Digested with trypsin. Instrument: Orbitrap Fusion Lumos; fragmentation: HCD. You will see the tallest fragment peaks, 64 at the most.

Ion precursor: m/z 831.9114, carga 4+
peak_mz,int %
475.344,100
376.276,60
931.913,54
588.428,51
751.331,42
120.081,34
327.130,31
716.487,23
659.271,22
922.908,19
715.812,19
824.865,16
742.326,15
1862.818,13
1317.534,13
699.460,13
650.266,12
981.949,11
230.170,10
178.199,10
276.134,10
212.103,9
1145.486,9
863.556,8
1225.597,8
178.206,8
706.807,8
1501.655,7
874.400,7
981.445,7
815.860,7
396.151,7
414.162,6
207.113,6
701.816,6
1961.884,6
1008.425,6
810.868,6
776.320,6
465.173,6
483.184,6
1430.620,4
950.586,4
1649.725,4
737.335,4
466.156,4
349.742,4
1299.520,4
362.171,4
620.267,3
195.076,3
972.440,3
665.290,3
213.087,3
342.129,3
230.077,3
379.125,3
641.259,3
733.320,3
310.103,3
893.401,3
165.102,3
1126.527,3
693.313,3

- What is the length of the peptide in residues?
  Residue count: 27.

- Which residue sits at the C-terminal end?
  Lysine (K).

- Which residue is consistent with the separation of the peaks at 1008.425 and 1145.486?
  Spacing 137.061 -> histidine (H), residue mass 137.059.

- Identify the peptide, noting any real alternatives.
  ETEYDVRDHGDLAFVDVPNDSSFQIVK[TMT6plex], probability 99%

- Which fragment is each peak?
  120.081 [immonium F]; 212.103 [int(PN)]; 213.087 [b2-H2O+]; 230.077 [int(ND)]; 230.170 [intact tag]; 276.134 [int(FQ)]; 327.130 [int(PND)]; 342.129 [b3-H2O+]; 362.171 [int(FVD)]; 376.276 [y1+]; 414.162 [int(PNDS)]; 475.344 [y2+]; 588.428 [y3+]; 650.266 [b11-H2O++]; 659.271 [b11++]; 699.460 [y4-NH3+]; 706.807 [b12-H2O++]; 715.812 [b12++]; 716.487 [y4+]; 742.326 [b13-H2O++]; 751.331 [b13++]; 815.860 [b14-H2O++]; 824.865 [b14++]; 863.556 [y5+]; 874.400 [b15++]; 893.401 [b7+]; 922.908 [b16-H2O++]; 931.913 [b16++]; 950.586 [y6+]; 972.440 [b17-H2O++]; 981.445 [b17++]; 981.949 [b17++ iso1]; 1008.425 [b8+]; 1145.486 [b9+]; 1299.520 [b11-H2O+]; 1317.534 [b11+]; 1430.620 [b12+]; 1501.655 [b13+]; 1862.818 [b16+]; 1961.884 [b17+]

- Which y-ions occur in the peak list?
  y1, y2, y3, y4, y5 and y6.

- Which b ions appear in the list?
  b7, b8, b9, b11, b12, b13, b14, b15, b16 and b17.